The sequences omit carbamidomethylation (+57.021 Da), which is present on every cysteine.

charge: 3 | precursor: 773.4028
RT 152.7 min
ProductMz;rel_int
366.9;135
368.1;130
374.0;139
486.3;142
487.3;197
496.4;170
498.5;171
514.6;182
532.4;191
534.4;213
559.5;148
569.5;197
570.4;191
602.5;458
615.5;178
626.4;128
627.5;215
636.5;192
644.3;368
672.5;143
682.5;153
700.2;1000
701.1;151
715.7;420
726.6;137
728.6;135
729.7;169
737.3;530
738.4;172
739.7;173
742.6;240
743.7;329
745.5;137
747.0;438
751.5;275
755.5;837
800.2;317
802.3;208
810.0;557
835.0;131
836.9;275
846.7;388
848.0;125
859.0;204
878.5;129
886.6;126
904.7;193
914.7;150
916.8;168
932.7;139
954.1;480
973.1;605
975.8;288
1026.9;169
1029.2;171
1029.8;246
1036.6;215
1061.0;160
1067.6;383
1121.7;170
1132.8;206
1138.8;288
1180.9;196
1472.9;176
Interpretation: ELSEQIPAQALYEMIDILNK (90%)
PTMs: none
Monoisotopic mass: 2317.1875 Da
Share of listed intensity explained: 38%
Cleavages seen: 9 of 19
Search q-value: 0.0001
From protein: DNA polymerase III subunit tau (dnaX, P09122)
Organism: Bacillus subtilis
Order not fixed by the main ion series: E1-I6, P7-A10, L18-K20
Interpreted peaks:
m/z 487.3: y4
m/z 534.4: b10^2+
m/z 569.5: b5-H2O
m/z 602.5: y5
m/z 626.4: y10^2+
m/z 672.5: b12^2+ or a6
m/z 682.5: b6-H2O
m/z 715.7: y6
m/z 737.3: b13^2+
m/z 810.0: y14^2+
m/z 846.7: y7
m/z 859.0: b15^2+
m/z 916.8: b16^2+
m/z 973.1: b17^2+
m/z 975.8: y8
m/z 1029.8: b18^2+ or y18-H2O^2+
m/z 1067.6: b10
m/z 1121.7: y9-NH3
m/z 1138.8: y9
m/z 1180.9: b11
m/z 1472.9: b13

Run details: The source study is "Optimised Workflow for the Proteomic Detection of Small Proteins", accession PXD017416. Sample from Bacillus subtilis subsp. subtilis str. 168. Recorded for this sample: strain: 168 trp+; material: cells; extract: trypsin digest; method: LTQ Orbitrap Elite, CID. Digestion of the proteins employed trypsin. Fragmentation | CID. Expect fragment mass errors of up to 0.5 m/z.